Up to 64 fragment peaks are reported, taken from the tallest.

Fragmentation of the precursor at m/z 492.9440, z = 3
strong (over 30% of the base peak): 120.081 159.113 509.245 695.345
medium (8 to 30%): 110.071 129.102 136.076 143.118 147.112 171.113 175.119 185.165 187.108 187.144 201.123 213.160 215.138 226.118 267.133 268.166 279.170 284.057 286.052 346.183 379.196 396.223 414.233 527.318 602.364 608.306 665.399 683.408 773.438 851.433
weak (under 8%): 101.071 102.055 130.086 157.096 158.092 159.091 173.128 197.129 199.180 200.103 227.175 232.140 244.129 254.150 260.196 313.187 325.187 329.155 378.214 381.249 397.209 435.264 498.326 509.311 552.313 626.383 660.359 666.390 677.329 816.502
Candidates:
- QALTLVGVSVYNGR (0.99)
Elemental formula: C65H109N19O20
Theoretical neutral mass: 1475.8096 Da
Explained intensity: 69%
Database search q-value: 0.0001
From protein: Apolipoprotein Bb, tandem duplicate 1 isoform X1 (apobb.1, A0A8M2B7H0)
Observed mass: 1475.810 Da
Residues whose order the peaks leave open: Q1-A2
Ion assignments:
a1 101.07
int. VG-CO 129.10
immonium Y 136.08
int. VG 157.10
y1-NH3 158.09
int. VS-CO 159.11
y1 175.12
int. LV-CO 185.17
int. VS 187.11
int. LT-CO 187.14
int. LT-H2O 197.13
b2 200.10
int. LV 213.16
int. LT 215.14
int. GVS-H2O 226.12
y2 232.14
int. GVS 244.13
b3 313.19
y3-NH3 329.16
y3 346.18
b4-H2O 396.22
b4-NH3 397.21
b4 414.23
y4 509.25
b5-H2O 509.31
b5 527.32
y5 608.31
b6 626.38
b7-H2O 665.40
b7-NH3 666.39
y6-H2O 677.33
b7 683.41
y6 695.35
y8 851.43

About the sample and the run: organism=Danio rerio. Conditions of this sample: material: larval heads. Proteins were digested with trypsin. The experiment used Q Exactive as its mass spectrometer. Processing: isotope clusters collapsed and converted to charge 1; other peaks left as measured.